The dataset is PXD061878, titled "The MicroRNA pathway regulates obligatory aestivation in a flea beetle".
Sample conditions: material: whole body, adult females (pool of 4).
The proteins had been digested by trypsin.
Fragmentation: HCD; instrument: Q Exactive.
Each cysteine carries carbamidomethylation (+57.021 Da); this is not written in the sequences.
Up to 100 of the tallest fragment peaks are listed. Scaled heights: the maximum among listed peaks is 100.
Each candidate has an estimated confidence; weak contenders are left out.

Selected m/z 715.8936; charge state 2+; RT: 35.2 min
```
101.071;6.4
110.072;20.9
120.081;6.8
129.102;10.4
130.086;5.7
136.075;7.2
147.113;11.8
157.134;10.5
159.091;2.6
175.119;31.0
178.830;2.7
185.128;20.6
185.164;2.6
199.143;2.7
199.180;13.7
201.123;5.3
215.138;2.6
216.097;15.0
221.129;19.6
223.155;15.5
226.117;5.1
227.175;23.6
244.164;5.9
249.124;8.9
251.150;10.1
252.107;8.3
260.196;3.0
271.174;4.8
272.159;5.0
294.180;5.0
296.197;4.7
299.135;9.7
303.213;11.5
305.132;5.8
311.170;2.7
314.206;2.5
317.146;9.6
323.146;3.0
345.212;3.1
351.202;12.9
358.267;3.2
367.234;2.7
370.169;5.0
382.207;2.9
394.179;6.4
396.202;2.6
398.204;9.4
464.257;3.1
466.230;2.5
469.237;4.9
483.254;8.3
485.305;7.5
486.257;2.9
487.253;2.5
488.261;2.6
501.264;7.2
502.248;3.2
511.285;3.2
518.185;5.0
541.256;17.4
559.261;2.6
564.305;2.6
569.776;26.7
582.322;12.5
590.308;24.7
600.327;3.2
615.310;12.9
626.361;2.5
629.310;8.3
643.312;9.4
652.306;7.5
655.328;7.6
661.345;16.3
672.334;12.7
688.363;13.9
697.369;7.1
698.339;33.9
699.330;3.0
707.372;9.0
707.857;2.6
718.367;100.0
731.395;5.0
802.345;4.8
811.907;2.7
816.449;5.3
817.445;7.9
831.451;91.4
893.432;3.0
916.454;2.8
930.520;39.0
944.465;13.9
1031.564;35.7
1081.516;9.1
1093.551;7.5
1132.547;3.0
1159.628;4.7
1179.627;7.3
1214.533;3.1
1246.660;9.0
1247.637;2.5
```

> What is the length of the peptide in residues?
It contains 14 residues.

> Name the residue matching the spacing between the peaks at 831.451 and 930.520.
The observed gap, 99.069, agrees with the residue mass of valine (V), 99.068.

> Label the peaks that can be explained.
175.119 y1 +R, 590.308 y5, 661.345 y6 +A, 718.367 y7 +G, 831.451 y8 +L, 930.520 y9 +V, 1031.564 y10 +T, 1159.628 y11 +Q, 1246.660 y12 +S, 185.128 b2 +LA, 272.159 b3 +S, 501.264 b5 +QT, 382.207 b4-H2O, 483.254 b5-H2O, 582.322 b6-H2O, 157.134 a2, 244.164 a3, 201.123 internal TV, 216.097 internal SQ, 296.197 internal TVL-H2O, 299.135 internal SQT-H2O, 314.206 internal TVL, 317.146 internal SQT, 101.071 immonium Q

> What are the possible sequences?
LASQTVLGAGQMVR
Estimated confidence: high

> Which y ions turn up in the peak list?
y1, y5, y6, y7, y8, y9, y10, y11 and y12.

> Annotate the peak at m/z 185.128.
m/z 185.128 corresponds to b2, i.e. the first 2 residues (LA), charge 1+.